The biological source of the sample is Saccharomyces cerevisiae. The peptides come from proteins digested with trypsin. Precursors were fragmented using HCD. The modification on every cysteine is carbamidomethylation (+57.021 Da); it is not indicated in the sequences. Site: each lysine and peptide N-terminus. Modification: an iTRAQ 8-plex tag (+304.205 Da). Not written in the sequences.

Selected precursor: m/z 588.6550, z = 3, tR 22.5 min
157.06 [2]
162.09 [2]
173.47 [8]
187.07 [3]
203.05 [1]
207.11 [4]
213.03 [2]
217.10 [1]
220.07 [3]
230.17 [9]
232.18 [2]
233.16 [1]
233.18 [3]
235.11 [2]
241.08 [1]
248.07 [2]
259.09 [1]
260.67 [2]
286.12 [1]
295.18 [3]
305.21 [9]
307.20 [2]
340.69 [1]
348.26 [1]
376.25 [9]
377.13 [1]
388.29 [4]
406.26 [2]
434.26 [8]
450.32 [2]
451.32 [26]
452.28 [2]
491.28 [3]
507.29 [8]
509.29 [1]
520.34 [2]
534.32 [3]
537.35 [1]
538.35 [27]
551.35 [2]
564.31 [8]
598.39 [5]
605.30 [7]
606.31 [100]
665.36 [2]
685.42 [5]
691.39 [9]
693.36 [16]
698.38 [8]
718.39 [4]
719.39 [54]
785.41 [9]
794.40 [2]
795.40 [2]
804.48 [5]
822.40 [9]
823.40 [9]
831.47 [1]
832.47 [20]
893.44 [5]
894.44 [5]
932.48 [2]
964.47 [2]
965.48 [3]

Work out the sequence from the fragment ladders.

A neutral mass of 1762.943 Da follows from the precursor at m/z 588.6550 with charge 3+.

The y series goes from the C-terminus, and its starting value is water plus a proton (19.018):
y1 451.32: +432.30 = K(+304.21)
y2 538.35: +87.03 = S
y3 698.38: +160.03 = C(+57.02)
y4 785.41: +87.03 = S
y5 932.48: +147.07 = F
Step from the last y ion to MH+: 831.47 = a gap, not read here

b series, N-terminal end first, starting from the mass of a proton (1.007):
b1 434.26: +433.25 = E with the terminal +304.21
b2 491.28: +57.02 = G
b3 606.31: +115.03 = D
b4 719.39: +113.08 = L/I
b5 832.47: +113.08 = L/I

With a calculated mass of 1762.938 Da, EGDLLFSCSK is the matched peptide. The ladders do not distinguish L from I.

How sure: confident
Assignments:
y1	451.32
y2	538.35
y3	698.38
y4	785.41
y5	932.48
b1	434.26
b2	491.28
b3	606.31
b4	719.39
b5	832.47
y2-H2O	520.34
y2-H2O++	260.67
y3-H2O++	340.69
a1	406.26
a4	691.39
a5	804.48
internal FS-CO	207.11
internal FS-H2O	217.10
internal SC-CO	220.07
internal FS	235.11
internal SC	248.07
cleaved tag	305.21